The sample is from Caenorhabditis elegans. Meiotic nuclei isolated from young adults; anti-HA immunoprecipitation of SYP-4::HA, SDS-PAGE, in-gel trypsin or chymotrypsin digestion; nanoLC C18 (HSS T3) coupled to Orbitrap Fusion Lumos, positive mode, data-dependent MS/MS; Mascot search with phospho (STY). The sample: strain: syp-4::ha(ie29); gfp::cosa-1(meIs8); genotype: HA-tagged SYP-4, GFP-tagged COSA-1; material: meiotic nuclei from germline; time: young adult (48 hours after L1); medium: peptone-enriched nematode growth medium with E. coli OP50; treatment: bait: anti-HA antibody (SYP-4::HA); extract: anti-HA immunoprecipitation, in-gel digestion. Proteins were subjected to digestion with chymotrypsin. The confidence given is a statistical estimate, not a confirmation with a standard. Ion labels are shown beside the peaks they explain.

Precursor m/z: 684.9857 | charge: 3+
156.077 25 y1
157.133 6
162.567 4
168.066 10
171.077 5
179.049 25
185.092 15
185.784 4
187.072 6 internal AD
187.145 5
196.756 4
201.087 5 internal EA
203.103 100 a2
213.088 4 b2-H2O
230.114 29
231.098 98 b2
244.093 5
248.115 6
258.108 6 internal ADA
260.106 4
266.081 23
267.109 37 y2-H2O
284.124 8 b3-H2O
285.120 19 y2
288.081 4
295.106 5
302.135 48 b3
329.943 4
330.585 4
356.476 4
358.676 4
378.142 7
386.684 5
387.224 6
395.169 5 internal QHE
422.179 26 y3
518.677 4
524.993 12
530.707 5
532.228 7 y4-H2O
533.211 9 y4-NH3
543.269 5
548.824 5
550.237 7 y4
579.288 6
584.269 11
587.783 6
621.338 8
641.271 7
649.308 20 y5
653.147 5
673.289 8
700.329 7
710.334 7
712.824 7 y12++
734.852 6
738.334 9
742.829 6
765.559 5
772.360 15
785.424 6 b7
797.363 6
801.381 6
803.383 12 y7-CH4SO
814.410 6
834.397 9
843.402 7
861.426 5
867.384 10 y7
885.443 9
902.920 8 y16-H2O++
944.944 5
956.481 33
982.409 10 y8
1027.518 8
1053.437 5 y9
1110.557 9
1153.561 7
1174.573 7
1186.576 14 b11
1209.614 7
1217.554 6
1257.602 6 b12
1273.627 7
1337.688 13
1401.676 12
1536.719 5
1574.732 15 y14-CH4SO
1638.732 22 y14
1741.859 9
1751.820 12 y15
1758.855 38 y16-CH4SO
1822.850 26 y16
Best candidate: TEAIVDRNTADAM[Oxidation]VQHEH (confidence 0.99)
Modified residues: oxidation on M13 | Elemental formula: C83H133N27O32S | Precursor mass error: +1.1 ppm | Share of listed intensity explained: 55% | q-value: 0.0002 | From protein: ATPase family AAA domain-containing protein 3 (atad-3, Q20748) | Residues: 549-566